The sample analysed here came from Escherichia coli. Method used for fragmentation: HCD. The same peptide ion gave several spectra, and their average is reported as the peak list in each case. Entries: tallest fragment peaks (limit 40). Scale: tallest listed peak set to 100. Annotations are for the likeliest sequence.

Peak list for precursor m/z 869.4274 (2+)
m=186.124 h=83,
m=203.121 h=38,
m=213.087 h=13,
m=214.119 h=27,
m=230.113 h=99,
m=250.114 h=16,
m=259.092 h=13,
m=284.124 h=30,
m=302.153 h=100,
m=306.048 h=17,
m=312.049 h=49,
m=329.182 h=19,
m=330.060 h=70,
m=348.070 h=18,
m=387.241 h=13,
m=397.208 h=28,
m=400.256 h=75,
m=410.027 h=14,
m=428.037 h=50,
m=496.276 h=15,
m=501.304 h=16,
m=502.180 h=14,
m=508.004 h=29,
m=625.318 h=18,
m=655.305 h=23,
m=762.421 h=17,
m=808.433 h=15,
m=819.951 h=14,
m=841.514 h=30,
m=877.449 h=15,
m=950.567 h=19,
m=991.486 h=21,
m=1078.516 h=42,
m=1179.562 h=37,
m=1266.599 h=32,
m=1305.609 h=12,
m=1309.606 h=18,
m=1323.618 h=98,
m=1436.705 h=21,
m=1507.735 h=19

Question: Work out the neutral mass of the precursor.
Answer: From (m/z − 1.00728) × 2 we get 1736.840 Da.

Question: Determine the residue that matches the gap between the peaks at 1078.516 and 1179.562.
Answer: The gap equals 101.046 and corresponds to threonine (T), which has a residue mass of 101.048.

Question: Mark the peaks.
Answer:
400.256 y4
501.304 y5
762.421 y7
877.449 y8
991.486 y9
1078.516 y10
1179.562 y11
1266.599 y12
1323.618 y13
1436.705 y14
1507.735 y15
302.153 b3
1305.609 y13-H2O
203.121 a2
329.182 int ALGS

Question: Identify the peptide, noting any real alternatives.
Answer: VMALGSTSNDFNTPGVK - 99%

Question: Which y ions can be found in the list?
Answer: y4, y5, y7, y8, y9, y10, y11, y12, y13, y14 and y15.

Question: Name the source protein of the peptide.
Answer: Type II NADH:quinone oxidoreductase (ndh, P00393), residues 119 to 135.

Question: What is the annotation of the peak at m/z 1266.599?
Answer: m/z: 1266.599 | Ion: y12 | Description: the last 12 residues (STSNDFNTPGVK), charge 1+

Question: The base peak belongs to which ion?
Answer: Identity of m/z 302.153: b3 - the first 3 residues (VMA), charge 1+.